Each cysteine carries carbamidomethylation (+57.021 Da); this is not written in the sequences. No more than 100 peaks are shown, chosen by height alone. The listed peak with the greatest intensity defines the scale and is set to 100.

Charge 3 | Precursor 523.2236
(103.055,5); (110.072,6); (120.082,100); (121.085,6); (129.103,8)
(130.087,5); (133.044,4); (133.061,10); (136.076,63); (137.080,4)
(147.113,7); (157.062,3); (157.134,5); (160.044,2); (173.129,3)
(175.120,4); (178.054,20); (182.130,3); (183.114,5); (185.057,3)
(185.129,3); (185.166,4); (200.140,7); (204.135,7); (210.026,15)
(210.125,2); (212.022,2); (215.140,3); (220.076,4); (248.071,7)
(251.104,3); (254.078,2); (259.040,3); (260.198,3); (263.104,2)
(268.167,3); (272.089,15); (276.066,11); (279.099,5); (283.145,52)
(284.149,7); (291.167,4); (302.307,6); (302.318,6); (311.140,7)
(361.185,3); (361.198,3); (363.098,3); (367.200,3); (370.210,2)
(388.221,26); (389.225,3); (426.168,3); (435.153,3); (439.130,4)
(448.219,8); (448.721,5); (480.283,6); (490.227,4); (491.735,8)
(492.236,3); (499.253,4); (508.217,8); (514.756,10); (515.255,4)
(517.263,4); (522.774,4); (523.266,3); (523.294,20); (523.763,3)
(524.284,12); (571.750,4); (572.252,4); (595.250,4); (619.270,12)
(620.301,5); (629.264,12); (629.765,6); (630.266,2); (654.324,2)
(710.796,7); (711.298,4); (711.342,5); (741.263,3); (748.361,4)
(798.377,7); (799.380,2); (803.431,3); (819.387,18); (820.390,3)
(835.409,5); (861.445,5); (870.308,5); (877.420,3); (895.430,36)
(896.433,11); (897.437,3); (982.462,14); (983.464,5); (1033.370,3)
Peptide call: FYDCSPSGHEPSGK
Confidence: 99%
PTMs: only the fixed ones | Precursor mass error: +5.1 ppm | Backbone bonds with an ion: 13 of 13 | Precursor neutral mass: 1566.649 Da | Order not shown by the fragments: none
Ion assignments:
| m/z | ion |
|---|---|
| 147.113 | y(1) |
| 204.135 | y(2) |
| 291.167 | y(3) |
| 388.221 | y(4) |
| 517.263 | y(5) |
| 654.324 | y(6) |
| 711.342 | y(7) |
| 798.377 | y(8) |
| 895.430 | y(9) |
| 448.219 | y(9)++ |
| 982.462 | y(10) |
| 491.735 | y(10)++ |
| 571.750 | y(11)++ |
| 629.264 | y(12)++ |
| 710.796 | y(13)++ |
| 311.140 | b(2) |
| 426.168 | b(3) |
| 129.103 | y(1)-H2O |
| 130.087 | y(1)-NH3 |
| 370.210 | y(4)-H2O |
| 499.253 | y(5)-H2O |
| 877.420 | y(9)-H2O |
| 283.145 | a(2) |
| 220.076 | int(CS-CO) |
| 248.071 | int(CS) |
| 251.104 | int(YD-CO) |
| 276.066 | int(DC) |
| 279.099 | int(YD) |
| 363.098 | int(DCS) |
| 439.130 | int(YDC) |
| 508.217 | int(PSGHE) |
| 110.072 | H immonium |
| 120.082 | F immonium |
| 133.044 | C(cam) immonium |
| 136.076 | Y immonium |
| 121.085 | F immonium 13C |
| 137.080 | Y immonium 13C |
| 284.149 | a(2) 13C |
| 389.225 | y(4) 13C |
| 448.721 | y(9)++ 13C |
| 492.236 | y(10)++ 13C |
| 572.252 | y(11)++ 13C |
| 629.765 | y(12)++ 13C |
| 630.266 | y(12)++ 13C2 |
| 711.298 | y(13)++ 13C |
| 799.380 | y(8) 13C |
| 896.433 | y(9) 13C |
| 897.437 | y(9) 13C2 |
| 983.464 | y(10) 13C |

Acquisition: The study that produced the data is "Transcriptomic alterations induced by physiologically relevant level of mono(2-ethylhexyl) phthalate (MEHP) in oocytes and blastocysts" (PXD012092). Sample origin: Bos taurus. Experimental condition: material: in vitro matured oocytes (pool of 200). The peptides come from proteins digested with trypsin. Acquisition was done on Q Exactive.